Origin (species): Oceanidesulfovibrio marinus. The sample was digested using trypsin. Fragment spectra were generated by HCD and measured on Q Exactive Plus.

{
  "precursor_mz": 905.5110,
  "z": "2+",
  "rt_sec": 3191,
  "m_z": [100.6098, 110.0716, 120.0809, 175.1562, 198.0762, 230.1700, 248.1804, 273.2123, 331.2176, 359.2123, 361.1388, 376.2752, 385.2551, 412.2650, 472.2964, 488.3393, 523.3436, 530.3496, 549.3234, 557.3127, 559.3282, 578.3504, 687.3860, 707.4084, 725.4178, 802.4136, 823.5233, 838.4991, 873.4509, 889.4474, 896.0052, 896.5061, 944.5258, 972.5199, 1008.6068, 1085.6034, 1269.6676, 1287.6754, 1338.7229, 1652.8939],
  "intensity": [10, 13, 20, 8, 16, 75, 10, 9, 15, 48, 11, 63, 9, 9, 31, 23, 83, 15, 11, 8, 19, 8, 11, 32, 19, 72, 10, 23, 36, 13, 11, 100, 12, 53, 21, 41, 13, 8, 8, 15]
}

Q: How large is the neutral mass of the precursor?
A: (m/z − 1.00728) × 2 = 1809.007 Da.

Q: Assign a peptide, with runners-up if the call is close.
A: [TMT6plex]-ELSQDAVLW[Oxidation]FK[TMT6plex]
How sure: 90%

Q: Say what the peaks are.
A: 376.2752 is y1, 523.3436 is y2, 725.4178 is y3, 838.4991 is y4, 1008.6068 is y6, 1338.7229 is y9, 359.2123 is b1, 472.2964 is b2, 559.3282 is b3, 687.3860 is b4, 802.4136 is b5, 873.4509 is b6, 972.5199 is b7, 1085.6034 is b8, 1287.6754 is b9, 707.4084 is y3-H2O, 1269.6676 is b9-H2O, 331.2176 is a1, 944.5258 is a7, 896.5061 is precursor-H2O^2+, 120.0809 is imm. F, 230.1700 is intact tag

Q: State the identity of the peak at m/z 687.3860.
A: At m/z 687.3860 the ion is b4, which denotes the first 4 residues (ELSQ), charge 1+.

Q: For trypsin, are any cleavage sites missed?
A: No, none.

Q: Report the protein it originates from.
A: DUF4198 domain-containing protein (DQK91_18590, A0A6P1ZCS2), residues 258 to 268.

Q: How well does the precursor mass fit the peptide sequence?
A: m/z (calc) = 905.5112; error = -0.2 ppm.